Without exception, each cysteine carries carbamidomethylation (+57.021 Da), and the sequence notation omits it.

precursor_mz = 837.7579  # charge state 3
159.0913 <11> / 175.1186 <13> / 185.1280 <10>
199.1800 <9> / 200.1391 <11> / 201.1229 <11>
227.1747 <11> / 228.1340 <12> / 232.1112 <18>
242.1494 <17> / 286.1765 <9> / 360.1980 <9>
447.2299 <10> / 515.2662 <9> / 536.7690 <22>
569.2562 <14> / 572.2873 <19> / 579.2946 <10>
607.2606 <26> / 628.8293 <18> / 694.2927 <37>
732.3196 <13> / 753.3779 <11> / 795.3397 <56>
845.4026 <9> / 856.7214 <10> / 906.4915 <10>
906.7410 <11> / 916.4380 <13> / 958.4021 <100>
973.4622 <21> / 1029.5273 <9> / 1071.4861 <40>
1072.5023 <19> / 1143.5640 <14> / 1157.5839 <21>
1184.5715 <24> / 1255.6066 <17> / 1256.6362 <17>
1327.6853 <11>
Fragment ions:
  175.1186 y1
  185.1280 b2
  199.1800 LL-CO internal
  200.1391 QV-CO internal
  227.1747 LL internal
  228.1340 QV internal
  242.1494 LQ internal
  360.1980 y3
  447.2299 y4
  569.2562 PEENV internal
  607.2606 y5
  694.2927 y6
  732.3196 PEENVY internal
  753.3779 b7
  795.3397 y7
  916.4380 b8
  958.4021 y8
  1029.5273 b9
  1071.4861 y9
  1157.5839 b10
  1184.5715 y10
  1255.6066 y11
  1327.6853 b12
Proposed sequence: LAPEENVYLQVALLYTSCSGQR
Confidence in the match: high, 99%
Mods: only the fixed ones
Error: +1.7 ppm
Intensity explained: 67%
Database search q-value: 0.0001
Precursor neutral mass: 2510.252 Da
Order taken from the database: L1-A2, P3-V7, G20-Q21

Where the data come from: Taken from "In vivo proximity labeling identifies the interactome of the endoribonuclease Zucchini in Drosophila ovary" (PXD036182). The origin of the sample is Drosophila melanogaster. The sample: material: ovary; genotype: transgenic Zucchini-TurboID; treatment: bait: Zucchini-TurboID; extract: streptavidin-enriched biotinylated peptides. The digest was prepared with trypsin. Peptides were fragmented with HCD and the spectra were recorded on Orbitrap Eclipse.